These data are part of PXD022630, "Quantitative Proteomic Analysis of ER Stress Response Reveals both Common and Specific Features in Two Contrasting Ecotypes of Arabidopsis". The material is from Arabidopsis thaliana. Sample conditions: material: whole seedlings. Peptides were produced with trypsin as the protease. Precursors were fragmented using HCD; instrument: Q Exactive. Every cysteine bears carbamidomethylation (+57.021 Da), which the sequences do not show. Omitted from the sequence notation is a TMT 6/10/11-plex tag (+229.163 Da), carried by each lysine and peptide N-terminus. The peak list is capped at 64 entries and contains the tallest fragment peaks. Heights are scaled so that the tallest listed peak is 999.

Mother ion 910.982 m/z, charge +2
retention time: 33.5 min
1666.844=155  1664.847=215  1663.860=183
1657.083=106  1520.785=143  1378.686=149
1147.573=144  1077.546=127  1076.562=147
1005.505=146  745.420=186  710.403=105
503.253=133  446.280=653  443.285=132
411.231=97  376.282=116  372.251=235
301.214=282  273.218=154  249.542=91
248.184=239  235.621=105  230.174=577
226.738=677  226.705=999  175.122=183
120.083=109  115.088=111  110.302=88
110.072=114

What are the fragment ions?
{"175.122": "y(1)", "446.280": "y(4)", "1378.686": "y(13)", "1520.785": "y(15)", "301.214": "b(1)", "372.251": "b(2)", "443.285": "b(3)", "745.420": "b(6)", "1005.505": "b(8)", "1076.562": "b(9)", "1147.573": "b(10)", "273.218": "a(1)", "230.174": "whole tag"}

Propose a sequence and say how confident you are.
AAASSQMEAAIDALSR, 0.99

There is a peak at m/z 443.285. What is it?
The signal at m/z 443.285 corresponds to b(3), namely the first 3 residues (AAA), charge 1+.

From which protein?
Ribosome-recycling factor, chloroplastic (F28J7.13, Q9SGJ1), residues 90 to 105 (other genes whose proteins hold it: 3).

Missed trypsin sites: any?
Zero missed sites.